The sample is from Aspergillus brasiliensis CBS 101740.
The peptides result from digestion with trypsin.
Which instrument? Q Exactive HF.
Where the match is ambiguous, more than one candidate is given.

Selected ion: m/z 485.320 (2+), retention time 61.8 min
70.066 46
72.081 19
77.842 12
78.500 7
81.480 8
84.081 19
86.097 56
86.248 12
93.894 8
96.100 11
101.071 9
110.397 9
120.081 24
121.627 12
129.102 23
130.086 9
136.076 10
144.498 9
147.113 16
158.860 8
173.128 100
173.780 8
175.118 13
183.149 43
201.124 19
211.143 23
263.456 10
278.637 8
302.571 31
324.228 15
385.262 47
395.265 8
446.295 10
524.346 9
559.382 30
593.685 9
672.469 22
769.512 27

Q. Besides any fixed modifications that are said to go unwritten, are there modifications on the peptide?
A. Modifications to report: none.

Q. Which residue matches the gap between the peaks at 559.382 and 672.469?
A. Gap: 113.087 | Match: leucine or isoleucine (L/I) | Residue mass: 113.084

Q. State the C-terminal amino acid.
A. Lysine, K.

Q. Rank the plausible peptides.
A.
1. SIPLILSVK (high, 99%)

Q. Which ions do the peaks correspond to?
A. 70.066 immonium P, 72.081 immonium V, 84.081 immonium K-NH3, 86.097 immonium L/I, 129.102 y1-H2O, 130.086 y1-NH3, 147.113 y1, 173.128 a2, 183.149 internal IP-CO, 201.124 b2, 211.143 internal IP, 324.228 internal IPL, 385.262 y7^2, 446.295 y4, 524.346 b5, 559.382 y5, 672.469 y6, 769.512 y7

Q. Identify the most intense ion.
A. m/z 173.128 is identified as a2, representing the first 2 residues (SI), charge 1+, minus CO.

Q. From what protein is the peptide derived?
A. Vesicular-fusion protein SEC18 (ASPBRDRAFT_51665, A0A1L9UWL6), residues 215 to 223.

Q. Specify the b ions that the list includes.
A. b2 and b5.

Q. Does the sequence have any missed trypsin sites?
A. No missed sites.